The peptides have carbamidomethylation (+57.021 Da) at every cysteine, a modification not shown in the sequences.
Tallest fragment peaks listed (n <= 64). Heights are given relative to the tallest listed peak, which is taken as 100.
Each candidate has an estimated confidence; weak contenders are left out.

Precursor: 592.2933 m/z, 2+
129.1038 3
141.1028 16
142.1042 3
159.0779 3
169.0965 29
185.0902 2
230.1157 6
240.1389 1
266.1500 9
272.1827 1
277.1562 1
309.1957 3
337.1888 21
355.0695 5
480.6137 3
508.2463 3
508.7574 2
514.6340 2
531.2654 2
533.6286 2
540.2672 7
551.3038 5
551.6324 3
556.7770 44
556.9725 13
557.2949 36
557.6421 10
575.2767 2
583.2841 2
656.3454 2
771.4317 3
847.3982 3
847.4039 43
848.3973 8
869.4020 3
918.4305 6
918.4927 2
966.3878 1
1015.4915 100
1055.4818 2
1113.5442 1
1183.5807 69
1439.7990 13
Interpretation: APPAPSAECGVK
Estimated confidence: high, 90%
Lower-ranked matches: none
Modified residues: only the fixed ones
Monoisotopic mass: 1182.5703 Da
Intensity explained: 64%
Bond coverage: 4 of 11
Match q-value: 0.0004
Precursor neutral mass: 1182.572 Da
Residues the ladder does not order: P5-K12
Explained peaks: y8 = 847.3982, y9 = 918.4305, y10 = 1015.4915, y10^2 = 508.2463, y11^2 = 556.7770, b2 = 169.0965, b3 = 266.1500, b4 = 337.1888, y1-H2O = 129.1038, a2 = 141.1028, p-H2O^2 = 583.2841, p = 1183.5807, internal SA = 159.0779, internal PS = 185.0902, a2 13C = 142.1042

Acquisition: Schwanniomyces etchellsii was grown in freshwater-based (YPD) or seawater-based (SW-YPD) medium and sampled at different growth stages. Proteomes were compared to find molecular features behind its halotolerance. The peptides result from digestion with trypsin. Instrument: TripleTOF 6600+.